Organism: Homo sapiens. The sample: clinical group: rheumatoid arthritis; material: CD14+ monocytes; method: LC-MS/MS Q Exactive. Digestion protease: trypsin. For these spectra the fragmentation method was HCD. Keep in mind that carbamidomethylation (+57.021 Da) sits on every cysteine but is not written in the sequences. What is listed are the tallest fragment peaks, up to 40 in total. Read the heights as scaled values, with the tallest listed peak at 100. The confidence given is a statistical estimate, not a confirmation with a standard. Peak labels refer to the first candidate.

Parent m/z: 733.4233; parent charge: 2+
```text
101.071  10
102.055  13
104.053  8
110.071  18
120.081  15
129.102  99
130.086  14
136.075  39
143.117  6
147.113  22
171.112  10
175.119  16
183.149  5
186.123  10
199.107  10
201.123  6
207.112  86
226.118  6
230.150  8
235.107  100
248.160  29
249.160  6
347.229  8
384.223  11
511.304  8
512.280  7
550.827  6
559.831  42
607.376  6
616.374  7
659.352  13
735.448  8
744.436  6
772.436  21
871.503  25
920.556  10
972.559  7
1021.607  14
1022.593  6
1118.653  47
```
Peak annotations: Imm-Q at 101.07, Imm-F at 120.08, y1-H2O at 129.10, y1-NH3 at 130.09, Imm-Y at 136.08, y1 at 147.11, int PT-CO at 171.11, int GK at 186.12, int PT at 199.11, int VT at 201.12, a2 at 207.11, y2-H2O at 230.15, b2 at 235.11, y2 at 248.16, y3 at 347.23, int PTGK at 384.22, y9++ at 511.30, int PTGKQ at 512.28, y10-H2O++ at 550.83, y10++ at 559.83, y5 at 607.38, y11++ at 616.37, int PTGKQF at 659.35, y8 at 920.56, y9 at 1021.61, y10 at 1118.65
Hits:
  AYLPTGKQFLVTK 99%
Modified residues: none
Error: -1.4 ppm
Bonds covered: 8 of 12
Species: Homo sapiens
Neutral mass: 1464.832 Da
Order not fixed by the main ion series: A1-Y2, G6-Q8, F9-L10